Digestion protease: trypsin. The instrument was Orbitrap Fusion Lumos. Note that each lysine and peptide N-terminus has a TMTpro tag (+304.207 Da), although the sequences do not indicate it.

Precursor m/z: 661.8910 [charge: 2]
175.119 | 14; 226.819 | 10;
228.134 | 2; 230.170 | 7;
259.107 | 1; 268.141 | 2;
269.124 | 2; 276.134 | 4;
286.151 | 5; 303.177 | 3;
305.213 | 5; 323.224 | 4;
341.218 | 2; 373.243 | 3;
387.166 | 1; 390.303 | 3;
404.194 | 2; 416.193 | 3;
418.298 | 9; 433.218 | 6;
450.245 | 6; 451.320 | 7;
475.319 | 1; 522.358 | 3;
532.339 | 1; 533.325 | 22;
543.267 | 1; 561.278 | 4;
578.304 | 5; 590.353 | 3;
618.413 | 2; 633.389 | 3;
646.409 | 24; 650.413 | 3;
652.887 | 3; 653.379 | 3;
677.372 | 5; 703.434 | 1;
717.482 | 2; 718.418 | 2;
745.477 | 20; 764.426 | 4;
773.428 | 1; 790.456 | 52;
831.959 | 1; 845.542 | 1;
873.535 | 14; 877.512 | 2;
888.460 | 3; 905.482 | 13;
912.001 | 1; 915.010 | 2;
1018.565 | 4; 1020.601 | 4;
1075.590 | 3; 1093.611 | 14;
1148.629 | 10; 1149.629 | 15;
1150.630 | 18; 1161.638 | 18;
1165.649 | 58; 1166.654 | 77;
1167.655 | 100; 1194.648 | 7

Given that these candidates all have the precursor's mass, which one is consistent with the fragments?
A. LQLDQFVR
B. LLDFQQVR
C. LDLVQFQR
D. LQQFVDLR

C

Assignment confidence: 0.99
Matched peaks: y6+ = 790.456, b3+ = 646.409, b2+ = 533.325, b4+ = 745.477, y1+ = 175.119, b5+ = 873.535, y7+ = 905.482, b1+ = 418.298, y3+ = 450.245, y3-NH3+ = 433.218, y5+ = 677.372, y4+ = 578.304, intact tag = 305.213, y2-NH3+ = 286.151, b6+ = 1020.601, y4-NH3+ = 561.278, a1+ = 390.303, y7-NH3+ = 888.460, prec-NH3++ = 653.379, y2+ = 303.177, prec-H2O++ = 652.887, int QFQ = 404.194, a4+ = 717.482, a3+ = 618.413, int LVQ = 341.218, a5+ = 845.542, y6-NH3+ = 773.428